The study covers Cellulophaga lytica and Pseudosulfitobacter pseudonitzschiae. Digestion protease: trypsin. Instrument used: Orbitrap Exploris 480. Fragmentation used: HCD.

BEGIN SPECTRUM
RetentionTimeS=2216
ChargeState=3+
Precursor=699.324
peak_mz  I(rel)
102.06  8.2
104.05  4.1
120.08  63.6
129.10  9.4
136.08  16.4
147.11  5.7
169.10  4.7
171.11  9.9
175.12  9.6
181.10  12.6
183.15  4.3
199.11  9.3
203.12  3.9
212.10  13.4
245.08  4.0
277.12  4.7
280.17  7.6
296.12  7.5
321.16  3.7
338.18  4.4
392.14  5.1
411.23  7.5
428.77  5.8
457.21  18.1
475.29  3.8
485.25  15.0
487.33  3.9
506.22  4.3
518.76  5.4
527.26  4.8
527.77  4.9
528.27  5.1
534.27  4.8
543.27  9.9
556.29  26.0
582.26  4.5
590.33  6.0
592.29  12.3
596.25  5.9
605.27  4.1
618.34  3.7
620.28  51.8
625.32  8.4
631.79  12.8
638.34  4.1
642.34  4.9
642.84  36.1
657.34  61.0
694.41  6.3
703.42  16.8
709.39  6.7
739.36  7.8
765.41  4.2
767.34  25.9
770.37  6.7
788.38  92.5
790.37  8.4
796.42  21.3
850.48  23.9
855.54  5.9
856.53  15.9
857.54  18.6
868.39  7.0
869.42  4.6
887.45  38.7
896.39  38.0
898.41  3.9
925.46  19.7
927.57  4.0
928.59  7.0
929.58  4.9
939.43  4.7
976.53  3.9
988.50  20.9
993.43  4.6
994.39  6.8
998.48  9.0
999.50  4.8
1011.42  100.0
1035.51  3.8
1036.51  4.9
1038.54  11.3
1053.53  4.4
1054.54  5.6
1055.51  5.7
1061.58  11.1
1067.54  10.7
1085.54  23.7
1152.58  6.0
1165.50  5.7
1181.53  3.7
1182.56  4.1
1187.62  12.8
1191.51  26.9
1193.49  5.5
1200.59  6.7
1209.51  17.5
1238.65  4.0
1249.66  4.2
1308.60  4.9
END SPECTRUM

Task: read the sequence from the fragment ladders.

The precursor sits at m/z 699.324 with charge 3+, so the neutral mass is 2094.950 Da.

y ions in order from the C-terminus, measured from water plus a proton (19.018):
y1 175.12: +156.10 = R
y2 338.18: +163.06 = Y
y3 485.25: +147.07 = F
y4 556.29: +71.04 = A
y5 657.34: +101.05 = T
y6 788.38: +131.04 = M
y7 887.45: +99.07 = V
y8 988.50: +101.05 = T
y9 1085.54: +97.04 = P
From the final y ion to the full peptide (MH+): 1010.42 = a gap of unknown composition

Starting from a proton (1.007), the b series reads from the N-terminus:
b(n) 457.21: +456.20 = a gap of unknown composition
b(n) 620.28: +163.07 = Y
b(n) 767.34: +147.06 = F
b(n) 896.39: +129.05 = E
b(n) 1011.42: +115.03 = D
b(n) 1209.51: +198.09 = a gap, perhaps P + T
b(n) 1308.60: +99.09 = V

The steps fix [456.20]YFEDPTVMTAFYR, where a mass stands for residues that they leave open.

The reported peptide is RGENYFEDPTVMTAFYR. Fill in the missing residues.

- RGEN: calculated 456.208, observed 456.20
The peptide's calculated mass is 2094.947 Da.

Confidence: 99%
Explained peaks:
175.12: y1 +R
338.18: y2 +Y
485.25: y3 +F
556.29: y4 +A
657.34: y5 +T
788.38: y6 +M
887.45: y7 +V
988.50: y8 +T
1085.54: y9 +P
543.27: y9 2+
1200.59: y10 +D
457.21: b4
620.28: b5 +Y
767.34: b6 +F
896.39: b7 +E
1011.42: b8 +D
506.22: b8 2+
1209.51: b10 +PT
605.27: b10 2+
1308.60: b11 +V
321.16: y2-NH3
770.37: y6-H2O
869.42: y7-H2O
1067.54: y9-H2O
534.27: y9-H2O 2+
1182.56: y10-H2O
592.29: y10-NH3 2+
868.39: y14-H2O 2+
994.39: b8-NH3
1191.51: b10-H2O
596.25: b10-H2O 2+
739.36: a6
1181.53: a10
171.11: internal PT-CO
181.10: internal PT-H2O
199.11: internal PT
245.08: internal ED
277.12: internal FE
392.14: internal FED
102.06: E immonium
104.05: M immonium
120.08: F immonium
136.08: Y immonium